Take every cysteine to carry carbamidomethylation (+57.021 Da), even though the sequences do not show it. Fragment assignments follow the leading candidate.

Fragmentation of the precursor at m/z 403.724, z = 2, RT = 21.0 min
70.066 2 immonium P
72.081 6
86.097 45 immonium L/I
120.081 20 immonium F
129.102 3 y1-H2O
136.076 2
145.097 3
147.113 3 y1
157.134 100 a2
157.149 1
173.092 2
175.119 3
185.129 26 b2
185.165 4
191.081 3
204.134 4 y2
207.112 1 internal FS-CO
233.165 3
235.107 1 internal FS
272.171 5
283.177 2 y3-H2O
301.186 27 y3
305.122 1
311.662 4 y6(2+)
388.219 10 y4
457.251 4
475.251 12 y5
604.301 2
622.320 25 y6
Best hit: AIFSSPGK
Confidence: confident
Chemical formula: C37H59N9O11; Backbone bonds with an ion: 6 of 7; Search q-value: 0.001; Protein's organism: Psylliodes chrysocephalus; Observed mass: 805.433 Da

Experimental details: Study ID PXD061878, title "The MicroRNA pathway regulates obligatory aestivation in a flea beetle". Source organism: Psylliodes chrysocephalus. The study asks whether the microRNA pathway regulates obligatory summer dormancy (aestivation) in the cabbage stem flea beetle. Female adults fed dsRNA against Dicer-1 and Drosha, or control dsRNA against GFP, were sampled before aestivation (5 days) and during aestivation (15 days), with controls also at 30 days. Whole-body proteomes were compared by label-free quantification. The sample: material: whole body, adult females (pool of 4). Digestion enzyme: trypsin. Mass spectrometer: Q Exactive. Fragmentation method: HCD.